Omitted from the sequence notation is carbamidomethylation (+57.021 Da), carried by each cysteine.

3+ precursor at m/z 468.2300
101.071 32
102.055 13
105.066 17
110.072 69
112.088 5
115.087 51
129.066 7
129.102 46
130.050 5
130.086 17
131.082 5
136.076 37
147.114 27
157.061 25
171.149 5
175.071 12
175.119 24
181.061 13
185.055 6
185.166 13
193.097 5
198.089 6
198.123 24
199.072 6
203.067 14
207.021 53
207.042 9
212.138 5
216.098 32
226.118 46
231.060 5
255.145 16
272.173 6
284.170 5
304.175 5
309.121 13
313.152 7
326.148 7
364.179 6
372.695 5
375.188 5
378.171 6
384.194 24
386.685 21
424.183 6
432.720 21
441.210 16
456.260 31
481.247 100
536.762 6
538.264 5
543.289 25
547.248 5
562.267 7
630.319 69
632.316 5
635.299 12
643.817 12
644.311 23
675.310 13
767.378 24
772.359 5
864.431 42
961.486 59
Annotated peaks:
y1 +R	175.119
y2 +P	272.173
y4 +PS	456.260
y5 +S	543.289
y6 +S	630.319
y7 +H	767.378
y7++	384.194
y8 +P	864.431
y8++	432.720
y9 +P	961.486
y9++	481.247
b2 +PQ	226.118
b3 +S	313.152
b4 +Q	441.210
b5 +P	538.264
b7++ +PH	386.685
y2-NH3	255.145
y7-H2O++	375.188
y10-NH3++	536.762
y12-H2O++	643.817
y12-NH3++	644.311
b4-NH3	424.183
a2	198.123
internal-SS-H2O	157.061
internal-SS	175.071
internal-QS-H2O	198.089
internal-QS	216.098
imm(Q)	101.071
imm(H)	110.072
imm(R-NH3)	112.088
ID: PQSQPPHSSPSPR as its M+1 isotope - 0.85; alternatively something else - 0.15
Modifications: none
Calculated monoisotopic mass: 1400.6797 Da
Precursor neutral mass: 1401.668 Da (M+1 peak)
Order taken from the database: P1-Q2, P10-S11

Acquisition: The sample originates from Homo sapiens. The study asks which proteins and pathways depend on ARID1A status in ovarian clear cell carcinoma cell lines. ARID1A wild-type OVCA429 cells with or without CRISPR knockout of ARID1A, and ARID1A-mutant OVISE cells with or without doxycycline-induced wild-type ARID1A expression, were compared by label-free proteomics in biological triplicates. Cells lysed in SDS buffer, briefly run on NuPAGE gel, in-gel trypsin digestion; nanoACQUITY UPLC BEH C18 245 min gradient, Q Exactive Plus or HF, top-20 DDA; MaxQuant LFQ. Sample details: strain: OVISE; material: cultured cells; genotype: ARID1A mutant with tet-inducible wild-type ARID1A; treatment: doxycycline (ARID1A induction); dose: 1 µg/ml; time: 96 h; medium: RPMI 1640 with 10% fetal calf serum. For digestion, trypsin was used. Precursors were fragmented using HCD.